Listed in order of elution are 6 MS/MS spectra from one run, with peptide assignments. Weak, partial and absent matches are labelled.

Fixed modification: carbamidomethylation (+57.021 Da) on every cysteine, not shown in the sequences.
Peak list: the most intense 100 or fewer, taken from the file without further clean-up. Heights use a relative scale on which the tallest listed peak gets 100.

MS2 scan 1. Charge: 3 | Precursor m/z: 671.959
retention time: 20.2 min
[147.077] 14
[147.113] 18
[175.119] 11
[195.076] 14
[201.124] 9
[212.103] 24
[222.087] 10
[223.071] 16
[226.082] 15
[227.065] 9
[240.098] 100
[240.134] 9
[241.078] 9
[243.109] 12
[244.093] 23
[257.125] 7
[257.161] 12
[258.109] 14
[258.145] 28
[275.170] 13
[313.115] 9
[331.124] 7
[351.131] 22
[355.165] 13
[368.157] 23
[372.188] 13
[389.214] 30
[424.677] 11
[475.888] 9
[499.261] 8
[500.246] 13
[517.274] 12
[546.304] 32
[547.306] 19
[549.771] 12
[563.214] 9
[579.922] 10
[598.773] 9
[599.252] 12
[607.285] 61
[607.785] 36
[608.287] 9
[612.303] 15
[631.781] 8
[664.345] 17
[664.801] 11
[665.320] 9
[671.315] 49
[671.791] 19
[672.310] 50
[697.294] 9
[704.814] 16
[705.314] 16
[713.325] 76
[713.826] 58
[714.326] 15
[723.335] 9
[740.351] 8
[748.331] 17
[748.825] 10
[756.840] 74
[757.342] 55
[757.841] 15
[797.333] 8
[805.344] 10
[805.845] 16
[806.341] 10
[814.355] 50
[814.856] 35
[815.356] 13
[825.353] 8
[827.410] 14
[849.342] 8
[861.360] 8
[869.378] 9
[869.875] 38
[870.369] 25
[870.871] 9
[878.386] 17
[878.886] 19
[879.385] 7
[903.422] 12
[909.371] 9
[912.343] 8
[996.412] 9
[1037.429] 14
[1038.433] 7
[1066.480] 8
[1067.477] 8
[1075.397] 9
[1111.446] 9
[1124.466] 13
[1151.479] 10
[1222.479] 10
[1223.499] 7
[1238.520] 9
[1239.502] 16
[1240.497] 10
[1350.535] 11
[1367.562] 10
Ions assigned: 147.113 y1, 240.098 b2-H2O, 243.109 QN internal, 244.093 QD internal, 257.125 QQ internal, 257.161 y2-H2O, 258.109 b2, 258.145 y2-NH3, 275.170 y2, 313.115 QDS-H2O internal, 331.124 QDS internal, 368.157 b3-H2O, 372.188 y3-NH3, 389.214 y3, 499.261 y4-H2O, 500.246 y4-NH3, 517.274 y4, 549.771 y8++, 598.773 y9-NH3++, 607.285 y9++, 607.785 y9++ 13C, 608.287 y9++ 13C2, 664.345 y5, 664.801 y10++, 704.814 y11-NH3++, 705.314 y11-NH3++ 13C, 713.325 y11++, 713.826 y11++ 13C, 714.326 y11++ 13C2, 748.331 y12-NH3++, 756.840 y12++, 757.342 y12++ 13C, 757.841 y12++ 13C2, 805.344 y13-H2O++, 805.845 y13-NH3++, 806.341 y13-NH3++ 13C, 814.355 y13++, 814.856 y13++ 13C, 815.356 y13++ 13C2, 827.410 y6, 869.378 y14-H2O++, 869.875 y14-NH3++, 870.369 y14-NH3++ 13C, 870.871 y14-NH3++ 13C2, 878.386 y14++, 878.886 y14++ 13C, 879.385 y14++ 13C2
Candidates:
#1 EQQDSPDDRDYFQNQK at M+1 - secure, 99%
Calculated monoisotopic mass: 2011.8508 Da
Intensity explained: 62%

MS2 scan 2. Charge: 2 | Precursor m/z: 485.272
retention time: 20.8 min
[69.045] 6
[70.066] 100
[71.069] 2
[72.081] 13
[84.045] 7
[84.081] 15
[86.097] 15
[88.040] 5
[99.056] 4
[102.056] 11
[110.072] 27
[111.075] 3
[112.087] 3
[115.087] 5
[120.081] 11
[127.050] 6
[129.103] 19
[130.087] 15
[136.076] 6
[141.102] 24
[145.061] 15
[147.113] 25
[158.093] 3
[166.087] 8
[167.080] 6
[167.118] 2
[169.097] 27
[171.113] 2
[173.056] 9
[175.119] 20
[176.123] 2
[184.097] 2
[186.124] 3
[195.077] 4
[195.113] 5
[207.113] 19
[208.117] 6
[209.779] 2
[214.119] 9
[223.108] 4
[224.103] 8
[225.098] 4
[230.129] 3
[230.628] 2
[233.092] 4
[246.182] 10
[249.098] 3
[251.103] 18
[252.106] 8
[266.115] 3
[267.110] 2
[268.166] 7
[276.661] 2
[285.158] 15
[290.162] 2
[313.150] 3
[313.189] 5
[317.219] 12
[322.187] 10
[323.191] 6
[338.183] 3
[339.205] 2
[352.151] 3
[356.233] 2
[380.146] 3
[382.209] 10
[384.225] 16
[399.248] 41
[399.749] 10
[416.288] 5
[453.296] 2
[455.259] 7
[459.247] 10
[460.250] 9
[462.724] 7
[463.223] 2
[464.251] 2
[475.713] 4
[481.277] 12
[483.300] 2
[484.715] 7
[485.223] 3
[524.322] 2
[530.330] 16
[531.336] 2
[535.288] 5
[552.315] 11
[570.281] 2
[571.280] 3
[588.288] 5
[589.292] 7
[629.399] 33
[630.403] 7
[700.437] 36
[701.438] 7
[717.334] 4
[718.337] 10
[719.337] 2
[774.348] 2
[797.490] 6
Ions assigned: 70.066 imm. P, 71.069 imm. P 13C, 72.081 imm. V, 84.081 imm. K-NH3, 129.103 y1-H2O, 130.087 y1-NH3, 145.061 a2, 147.113 y1, 173.056 b2, 246.182 y2, 268.166 PAV internal, 285.158 AVN internal, 313.189 VNV internal, 317.219 y3, 382.209 PAVN internal, 384.225 AVNV internal, 399.248 y8++, 399.749 y8++ 13C, 416.288 y4, 481.277 PAVNV internal, 530.330 y5, 531.336 y5 13C, 552.315 PAVNVA internal, 629.399 y6, 630.403 y6 13C, 700.437 y7, 701.438 y7 13C, 797.490 y8
Candidates:
#1 GS[Formyl]PAVNVAVK - uncertain, 50%
#2 [Formyl]-GSPAVNVAVK - uncertain, 40%
Too few site-determining ions to place the modification firmly.

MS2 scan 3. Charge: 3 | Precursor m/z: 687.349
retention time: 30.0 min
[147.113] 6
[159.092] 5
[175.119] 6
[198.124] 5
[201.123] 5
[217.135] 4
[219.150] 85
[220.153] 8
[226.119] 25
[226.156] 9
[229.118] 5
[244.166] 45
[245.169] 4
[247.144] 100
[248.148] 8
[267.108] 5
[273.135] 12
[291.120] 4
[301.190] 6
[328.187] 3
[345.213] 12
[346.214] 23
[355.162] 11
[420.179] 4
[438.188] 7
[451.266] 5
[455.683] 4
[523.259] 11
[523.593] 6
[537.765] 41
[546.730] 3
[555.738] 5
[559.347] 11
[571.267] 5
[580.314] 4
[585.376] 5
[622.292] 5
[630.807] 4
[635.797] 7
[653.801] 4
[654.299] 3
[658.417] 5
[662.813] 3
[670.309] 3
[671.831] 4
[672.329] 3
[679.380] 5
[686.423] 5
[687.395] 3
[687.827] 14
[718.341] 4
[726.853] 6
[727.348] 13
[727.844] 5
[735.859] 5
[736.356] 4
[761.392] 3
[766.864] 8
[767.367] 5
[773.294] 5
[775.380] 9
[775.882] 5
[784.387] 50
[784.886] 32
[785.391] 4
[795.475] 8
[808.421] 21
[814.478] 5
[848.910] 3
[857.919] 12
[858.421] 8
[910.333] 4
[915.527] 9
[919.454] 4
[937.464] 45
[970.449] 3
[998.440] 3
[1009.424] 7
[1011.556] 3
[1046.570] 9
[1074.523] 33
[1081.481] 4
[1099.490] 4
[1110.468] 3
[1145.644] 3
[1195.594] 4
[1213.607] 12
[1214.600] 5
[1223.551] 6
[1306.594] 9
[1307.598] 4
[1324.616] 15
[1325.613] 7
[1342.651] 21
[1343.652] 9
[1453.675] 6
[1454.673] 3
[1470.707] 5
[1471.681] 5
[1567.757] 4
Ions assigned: 147.113 y1, 198.124 PQ-CO internal, 201.123 VT internal, 219.150 a2, 220.153 a2 13C, 226.119 PQ internal, 226.156 y2-H2O, 244.166 y2, 245.169 y2 13C, 247.144 b2, 248.148 b2 13C, 328.187 y3-NH3, 345.213 y3, 346.214 b3, 355.162 PQE internal, 451.266 HVTL internal, 559.347 y5, 658.417 y6, 671.831 y12++, 672.329 y12++ 13C, 726.853 y13-H2O++, 727.348 y13-NH3++, 727.844 y13-NH3++ 13C, 735.859 y13++, 736.356 y13++ 13C, 775.380 y14-H2O++, 775.882 y14-H2O++ 13C, 784.387 y14++, 784.886 y14++ 13C, 785.391 y14++ 13C2, 795.475 y7, 848.910 y15-H2O++, 857.919 y15++, 858.421 y15++ 13C, 1011.556 y9, 1195.594 y11-H2O, 1213.607 y11, 1342.651 y12, 1343.652 y12 13C, 1453.675 y13-NH3, 1454.673 y13-NH3 13C, 1470.707 y13, 1567.757 y14
Candidates:
#1 VFVFPQESS[Formyl]TDHVTLTPK - favoured, 75%
#2 VFVFPQES[Formyl]STDHVTLTPK - outside chance, 10%
#3 something else - outside chance, 15%
Too few site-determining ions to place the modification firmly.

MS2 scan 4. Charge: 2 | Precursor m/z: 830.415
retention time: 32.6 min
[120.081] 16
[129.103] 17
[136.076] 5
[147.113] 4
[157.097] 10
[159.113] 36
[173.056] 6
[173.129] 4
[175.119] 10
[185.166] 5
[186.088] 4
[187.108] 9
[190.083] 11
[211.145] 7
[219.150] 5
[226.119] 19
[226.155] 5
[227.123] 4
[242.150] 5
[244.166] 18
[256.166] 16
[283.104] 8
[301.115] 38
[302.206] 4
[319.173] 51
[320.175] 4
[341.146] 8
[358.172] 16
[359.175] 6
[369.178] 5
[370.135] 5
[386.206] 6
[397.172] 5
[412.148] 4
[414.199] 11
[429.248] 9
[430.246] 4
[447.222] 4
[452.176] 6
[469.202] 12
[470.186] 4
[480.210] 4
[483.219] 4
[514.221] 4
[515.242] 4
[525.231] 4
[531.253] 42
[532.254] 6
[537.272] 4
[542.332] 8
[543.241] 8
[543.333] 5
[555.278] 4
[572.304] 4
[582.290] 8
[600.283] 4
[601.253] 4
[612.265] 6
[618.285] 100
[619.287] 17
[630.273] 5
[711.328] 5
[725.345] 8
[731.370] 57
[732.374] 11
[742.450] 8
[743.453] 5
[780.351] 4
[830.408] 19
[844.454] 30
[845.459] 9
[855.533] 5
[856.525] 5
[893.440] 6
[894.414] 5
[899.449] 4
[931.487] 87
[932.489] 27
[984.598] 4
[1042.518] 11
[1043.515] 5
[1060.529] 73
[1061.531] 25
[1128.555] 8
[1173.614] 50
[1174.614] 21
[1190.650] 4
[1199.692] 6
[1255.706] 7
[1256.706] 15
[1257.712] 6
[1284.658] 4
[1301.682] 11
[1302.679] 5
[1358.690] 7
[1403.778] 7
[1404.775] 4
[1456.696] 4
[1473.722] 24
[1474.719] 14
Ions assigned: 159.113 a2, 173.056 N[Deamidated]G internal, 175.119 y1, 186.088 GQ internal, 187.108 b2, 242.150 QL internal, 301.115 N[Deamidated]GQ internal, 319.173 y3, 320.175 y3 13C, 341.146 b4-H2O, 414.199 N[Deamidated]GQL internal, 469.202 b5-H2O, 470.186 b5-NH3, 531.253 y5, 532.254 y5 13C, 582.290 b6-H2O, 601.253 y6-NH3, 618.285 y6, 619.287 y6 13C, 711.328 b7-H2O, 731.370 y7, 732.374 y7 13C, 844.454 y8, 845.459 y8 13C, 931.487 y9, 932.489 y9 13C, 1042.518 y10-H2O, 1043.515 y10-H2O 13C, 1060.529 y10, 1061.531 y10 13C, 1173.614 y11, 1174.614 y11 13C, 1301.682 y12, 1302.679 y12 13C, 1358.690 y13, 1456.696 y14-NH3, 1473.722 y14, 1474.719 y14 13C
Candidates:
#1 SVN[Deamidated]GQLESLISPDGSR - probable, 90%
Calculated monoisotopic mass: 1658.8111 Da
Intensity explained: 67%

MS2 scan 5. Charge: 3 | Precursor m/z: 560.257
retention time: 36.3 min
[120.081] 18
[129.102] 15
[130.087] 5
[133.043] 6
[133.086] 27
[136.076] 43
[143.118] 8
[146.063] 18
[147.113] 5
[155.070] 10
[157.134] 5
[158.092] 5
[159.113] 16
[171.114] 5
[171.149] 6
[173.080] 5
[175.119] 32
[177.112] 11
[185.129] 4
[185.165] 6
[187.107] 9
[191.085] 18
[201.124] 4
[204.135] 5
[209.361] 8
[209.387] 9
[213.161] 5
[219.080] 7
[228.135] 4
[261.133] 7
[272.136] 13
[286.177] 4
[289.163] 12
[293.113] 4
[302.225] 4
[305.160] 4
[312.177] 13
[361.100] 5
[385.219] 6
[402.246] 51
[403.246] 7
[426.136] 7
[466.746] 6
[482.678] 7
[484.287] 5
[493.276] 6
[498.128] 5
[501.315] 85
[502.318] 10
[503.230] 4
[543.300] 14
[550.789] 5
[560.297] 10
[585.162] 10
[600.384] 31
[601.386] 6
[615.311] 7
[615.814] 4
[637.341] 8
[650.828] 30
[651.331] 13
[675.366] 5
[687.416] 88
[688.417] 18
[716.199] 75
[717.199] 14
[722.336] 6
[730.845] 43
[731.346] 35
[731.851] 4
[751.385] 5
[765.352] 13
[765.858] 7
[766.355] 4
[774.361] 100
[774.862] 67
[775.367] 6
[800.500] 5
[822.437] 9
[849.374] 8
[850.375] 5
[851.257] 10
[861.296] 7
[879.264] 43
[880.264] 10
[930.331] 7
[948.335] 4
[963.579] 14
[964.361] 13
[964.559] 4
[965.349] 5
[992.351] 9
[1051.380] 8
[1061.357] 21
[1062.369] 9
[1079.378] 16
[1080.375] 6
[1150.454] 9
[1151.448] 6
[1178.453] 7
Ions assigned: 133.043 imm. C(cam), 136.076 imm. Y, 158.092 y1-NH3, 159.113 SV-CO internal, 175.119 y1, 185.165 VL-CO internal, 187.107 SV internal, 191.085 a2, 201.124 LS internal, 213.161 VL internal, 219.080 b2, 228.135 LN internal, 272.136 y2-NH3, 286.177 SVV internal, 289.163 y2, 361.100 b3-H2O, 385.219 y3-NH3, 402.246 y3, 403.246 y3 13C, 484.287 y4-NH3, 498.128 CAED[Cation:Na] internal, 501.315 y4, 502.318 y4 13C, 550.789 y9++, 600.384 y5, 601.386 y5 13C, 615.311 y10++, 615.814 y10++ 13C, 650.828 y11++, 651.331 y11++ 13C, 687.416 y6, 688.417 y6 13C, 716.199 b6, 717.199 b6 13C, 722.336 y12-NH3++, 730.845 y12++, 731.346 y12++ 13C, 731.851 y12++ 13C2, 765.352 y13-H2O++, 765.858 y13-H2O++ 13C, 766.355 y13-H2O++ 13C2, 774.361 y13++, 774.862 y13++ 13C, 775.367 y13++ 13C2, 800.500 y7, 879.264 b7, 880.264 b7 13C, 992.351 b8, 1051.380 a9, 1079.378 b9, 1080.375 b9 13C, 1150.454 a10, 1151.448 a10 13C, 1178.453 b10
Candidates:
#1 MSCAEDYLSVVLNR, carrying a sodium ion in place of a proton (+21.982 Da) at an undetermined site - probable, 90%

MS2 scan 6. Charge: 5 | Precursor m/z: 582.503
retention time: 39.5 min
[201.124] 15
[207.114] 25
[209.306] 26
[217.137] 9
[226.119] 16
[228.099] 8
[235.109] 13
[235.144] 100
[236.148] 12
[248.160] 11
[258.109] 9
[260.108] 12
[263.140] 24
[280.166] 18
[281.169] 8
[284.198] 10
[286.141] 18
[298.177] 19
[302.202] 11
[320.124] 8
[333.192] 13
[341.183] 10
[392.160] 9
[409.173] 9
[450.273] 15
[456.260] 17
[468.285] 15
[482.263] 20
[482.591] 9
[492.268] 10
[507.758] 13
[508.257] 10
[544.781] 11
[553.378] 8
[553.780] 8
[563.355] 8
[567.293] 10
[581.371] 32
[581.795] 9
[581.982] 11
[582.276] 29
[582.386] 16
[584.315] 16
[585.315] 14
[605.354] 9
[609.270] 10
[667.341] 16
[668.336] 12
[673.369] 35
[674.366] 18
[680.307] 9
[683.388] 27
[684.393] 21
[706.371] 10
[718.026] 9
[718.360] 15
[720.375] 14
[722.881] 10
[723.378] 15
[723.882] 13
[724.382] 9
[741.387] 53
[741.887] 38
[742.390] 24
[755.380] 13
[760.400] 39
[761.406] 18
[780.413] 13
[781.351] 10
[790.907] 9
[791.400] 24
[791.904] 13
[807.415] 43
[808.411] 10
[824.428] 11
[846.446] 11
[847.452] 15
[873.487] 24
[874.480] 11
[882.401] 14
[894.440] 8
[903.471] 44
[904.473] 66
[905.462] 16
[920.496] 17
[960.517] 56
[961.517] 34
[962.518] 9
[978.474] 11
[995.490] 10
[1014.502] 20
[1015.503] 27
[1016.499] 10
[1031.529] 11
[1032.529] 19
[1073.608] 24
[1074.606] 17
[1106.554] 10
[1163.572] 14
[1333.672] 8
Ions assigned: 286.141 b3, 482.263 y14+++, 492.268 y4, 544.781 y10-H2O++, 553.780 y10++, 605.354 y5, 720.375 y6, 722.881 y14++, 723.378 y14++ 13C, 723.882 y14++ 13C2, 724.382 y14++ 13C3, 807.415 y7, 808.411 y7 13C, 894.440 y17++, 903.471 y8-NH3, 920.496 y8, 1106.554 y10
Candidates:
#1 VADALTTAAGHLDDLPGALS[Formyl]ALSDLHAHK - outside chance, 35%
#2 something else - favoured, 65%

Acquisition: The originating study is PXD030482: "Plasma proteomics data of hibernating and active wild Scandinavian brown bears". The sample was taken from Ursus arctos arctos. Plasma proteomics of wild subadult Scandinavian brown bears sampled during hibernation (winter) and in the active state (summer). Paired winter and summer samples from the same bears allow identification of proteins linked to hibernation physiology. Conditions of this sample: material: blood plasma (EDTA); extract: 50K MWCO filter permeate. Proteins were subjected to digestion with trypsin. Instrument: Q Exactive HF; fragmentation: HCD.